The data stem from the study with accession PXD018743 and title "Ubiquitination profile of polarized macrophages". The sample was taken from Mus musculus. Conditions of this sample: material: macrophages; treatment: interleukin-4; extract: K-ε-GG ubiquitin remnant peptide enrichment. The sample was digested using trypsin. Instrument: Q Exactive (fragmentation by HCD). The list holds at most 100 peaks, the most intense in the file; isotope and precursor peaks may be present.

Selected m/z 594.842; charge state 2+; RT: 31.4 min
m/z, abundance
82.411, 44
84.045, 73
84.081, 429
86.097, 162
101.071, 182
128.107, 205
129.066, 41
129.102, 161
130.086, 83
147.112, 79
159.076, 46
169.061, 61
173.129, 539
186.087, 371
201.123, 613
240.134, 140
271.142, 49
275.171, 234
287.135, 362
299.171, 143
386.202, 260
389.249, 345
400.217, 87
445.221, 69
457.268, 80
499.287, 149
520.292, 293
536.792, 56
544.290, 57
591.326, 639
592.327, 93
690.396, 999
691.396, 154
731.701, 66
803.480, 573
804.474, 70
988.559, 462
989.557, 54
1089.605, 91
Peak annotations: y(1) +K = 147.112; y(2) +K[+114.0429] = 389.249; y(3) +M = 520.292; y(4) +A = 591.326; y(5) +V = 690.396; y(6) +I = 803.480; y(8) +GQ = 988.559; y(9) +T = 1089.605; b(2) +VT = 201.123; b(4) +GQ = 386.202; b(5) +I = 499.287; y(1)-H2O = 129.102; y(1)-NH3 = 130.086; y(9)-NH3^2+ = 536.792; b(3)-H2O = 240.134; a(2) = 173.129; int. TG = 159.076; int. GQ = 186.087; int. TGQ = 287.135; int. GQI = 299.171; int. TGQI = 400.217; int. AMK[+114.0429] = 445.221; int. VAMK[+114.0429] = 544.290; imm. Q-NH3 = 84.045; imm. K-NH3 = 84.081; imm. L/I = 86.097; imm. Q = 101.071; y(4) isotope = 592.327; y(5) isotope = 691.396; y(8) isotope = 989.557
Interpretation: VTGQIVAMK[+114.0429]K (prob. 0.99)
Calculated monoisotopic mass: 1187.6696 Da
Share of listed intensity explained: 90%
Cleavages seen: 8 of 9
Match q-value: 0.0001
Protein: Cyclin-dependent kinase 1 (Cdk1, P11440)
Measured neutral mass: 1187.669 Da